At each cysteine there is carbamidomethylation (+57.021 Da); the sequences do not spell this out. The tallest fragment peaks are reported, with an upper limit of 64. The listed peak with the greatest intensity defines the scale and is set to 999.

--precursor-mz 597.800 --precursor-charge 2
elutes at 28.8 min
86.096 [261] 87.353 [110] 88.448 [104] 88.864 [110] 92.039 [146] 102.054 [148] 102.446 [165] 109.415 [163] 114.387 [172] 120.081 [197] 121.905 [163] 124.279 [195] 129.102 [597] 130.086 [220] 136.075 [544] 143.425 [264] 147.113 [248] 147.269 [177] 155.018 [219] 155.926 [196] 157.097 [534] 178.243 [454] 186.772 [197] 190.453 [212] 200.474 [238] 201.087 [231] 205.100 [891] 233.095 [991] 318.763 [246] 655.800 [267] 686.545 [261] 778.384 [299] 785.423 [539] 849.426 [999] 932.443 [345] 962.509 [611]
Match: TMIATM[Oxidation]LNQR, probability 0.90
Matched intensity: 39%
Cleavages seen: 3 of 9
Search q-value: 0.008
Measured neutral mass: 1193.585 Da
Order taken from the database: T1-M2, A4-L7, N8-R10
Annotated peaks:
849.43: y7
962.51: y8
233.10: b2
778.38: b7
785.42: y7-CH4SO
205.10: a2
86.10: Imm-L/I

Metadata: Species of origin: Prevotella intermedia ATCC 25611 = DSM 20706. Recorded for this sample: strain: ATCC 25611; medium: brain-heart infusion and tryptic soy broth with hemin, vitamin K and cysteine; time: 24 h growth. The peptides come from proteins digested with trypsin. Spectra from Orbitrap Fusion Lumos.